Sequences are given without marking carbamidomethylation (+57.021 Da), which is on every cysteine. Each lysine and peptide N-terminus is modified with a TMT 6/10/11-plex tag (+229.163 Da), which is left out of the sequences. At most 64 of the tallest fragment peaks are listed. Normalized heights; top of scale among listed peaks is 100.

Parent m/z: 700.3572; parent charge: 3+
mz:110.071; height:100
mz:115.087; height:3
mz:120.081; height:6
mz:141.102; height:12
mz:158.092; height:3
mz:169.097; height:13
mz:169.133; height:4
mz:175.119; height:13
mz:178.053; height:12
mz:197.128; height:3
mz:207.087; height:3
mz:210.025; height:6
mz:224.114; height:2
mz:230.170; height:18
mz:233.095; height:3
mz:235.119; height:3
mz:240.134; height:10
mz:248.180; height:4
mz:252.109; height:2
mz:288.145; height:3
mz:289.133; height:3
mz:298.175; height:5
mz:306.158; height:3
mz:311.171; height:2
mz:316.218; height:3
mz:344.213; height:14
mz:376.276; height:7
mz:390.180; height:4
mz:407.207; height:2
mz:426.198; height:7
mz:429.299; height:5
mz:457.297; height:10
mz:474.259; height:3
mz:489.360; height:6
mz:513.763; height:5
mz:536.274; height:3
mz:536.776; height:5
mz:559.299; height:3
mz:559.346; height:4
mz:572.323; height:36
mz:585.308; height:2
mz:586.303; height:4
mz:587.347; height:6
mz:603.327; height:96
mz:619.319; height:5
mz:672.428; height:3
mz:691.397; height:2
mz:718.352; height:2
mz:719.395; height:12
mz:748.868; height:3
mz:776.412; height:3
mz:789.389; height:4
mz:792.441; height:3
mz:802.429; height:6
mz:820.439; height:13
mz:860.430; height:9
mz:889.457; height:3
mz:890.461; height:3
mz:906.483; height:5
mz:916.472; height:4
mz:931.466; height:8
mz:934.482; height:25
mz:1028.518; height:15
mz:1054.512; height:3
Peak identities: 110.071 imm(H), 603.327 y5, 572.323 b3, 934.482 b6, 230.170 intact tag, 1028.518 y10, 344.213 b1, 820.439 b5, 169.097 PA internal, 175.119 y1, 719.395 b4, 141.102 PA-CO internal, 457.297 b2, 240.134 PAA internal, 860.430 y8, 931.466 y9, 426.198 PAAAD internal, 120.081 imm(F), 802.429 b5-H2O, 429.299 a2, 298.175 PVT internal, 906.483 a6, 916.472 b6-H2O, 390.180 y3-NH3, 789.389 y7, 586.303 y5-NH3, 169.133 PV-CO internal, 792.441 a5, 306.158 y2, 289.133 y2-NH3, 1054.512 b7-NH3, 158.092 y1-NH3, 197.128 PV internal, 316.218 a1, 233.095 TM internal, 536.274 b7++, 748.868 b12++, 235.119 HP internal, 224.114 NH-CO internal, 407.207 y3, 691.397 a4, 252.109 NH internal, 718.352 y6, 311.171 PAAA internal
Suggested sequence: NIDFTNHPAAADPVTMR (secure)
PTMs: only the fixed ones | Molecular formula: C88[13C]4H144N25[15N]O28S | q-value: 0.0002 | Order not fixed by the main ion series: P13-V14

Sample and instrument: Enzyme used for proteolysis: trypsin.